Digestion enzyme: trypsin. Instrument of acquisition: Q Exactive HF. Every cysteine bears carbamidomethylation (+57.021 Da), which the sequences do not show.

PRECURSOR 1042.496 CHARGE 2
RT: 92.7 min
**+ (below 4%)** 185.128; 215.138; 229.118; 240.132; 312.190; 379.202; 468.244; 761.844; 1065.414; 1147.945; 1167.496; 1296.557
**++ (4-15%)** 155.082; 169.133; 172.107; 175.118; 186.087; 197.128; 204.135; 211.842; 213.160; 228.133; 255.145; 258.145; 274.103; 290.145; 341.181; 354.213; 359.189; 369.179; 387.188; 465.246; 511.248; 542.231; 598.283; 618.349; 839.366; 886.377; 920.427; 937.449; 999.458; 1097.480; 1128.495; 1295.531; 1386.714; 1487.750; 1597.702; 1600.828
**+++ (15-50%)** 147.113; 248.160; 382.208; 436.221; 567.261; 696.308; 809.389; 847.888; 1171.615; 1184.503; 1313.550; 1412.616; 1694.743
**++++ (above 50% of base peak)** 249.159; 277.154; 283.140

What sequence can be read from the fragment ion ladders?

Precursor: m/z 1042.496; charge: 2+; neutral mass: 2082.977 Da.

y series (read from the C-terminus; start 19.018, water plus a proton):
y1 147.113: +128.095 = K
y2 248.160: +101.047 = T
y3 379.202: +131.042 = M
y4 436.221: +57.019 = G
y5 567.261: +131.040 = M
y6 696.308: +129.047 = E
y7 809.389: +113.081 = L/I
y8 937.449: +128.060 = Q
y9 1097.480: +160.031 = C(+57.02)
y10 1184.503: +87.023 = S
y11 1313.550: +129.047 = E
y12 1412.616: +99.066 = V
y14 1597.702: +185.086 = a gap that could be A + N, or G + Q
y15 1694.743: +97.041 = P
MH+ minus the last y ion: 389.24 = a gap of unknown composition

These singly charged ions give only part of the sequence: {389.24}P{185.086}VESCQLEMGMTK. Leu and Ile weigh the same, so both are written L.

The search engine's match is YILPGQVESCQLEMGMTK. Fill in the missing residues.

389.24 = YIL (calculated 389.231)
185.086 = GQ (calculated 185.080)
The peptide's calculated mass is 2082.979 Da.

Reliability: 0.99
Matched peaks:
y1 +K	147.113
y2 +T	248.160
y3 +M	379.202
y4 +G	436.221
y5 +M	567.261
y6 +E	696.308
y7 +L	809.389
y8 +Q	937.449
y9 +C	1097.480
y10 +S	1184.503
y11 +E	1313.550
y12 +V	1412.616
y14 +GQ	1597.702
y15 +P	1694.743
y15++	847.888
b2 +YI	277.154
y8-NH3	920.427
y10-NH3	1167.496
y11-H2O	1295.531
y13-H2O++	761.844
y15-NH3++	839.366
a2	249.159
internal PG	155.082
internal GQ	186.087
internal QV	228.133
internal VE	229.118
internal PGQ	283.140
internal PGQV	382.208
internal PGQVE	511.248
internal PGQVES	598.283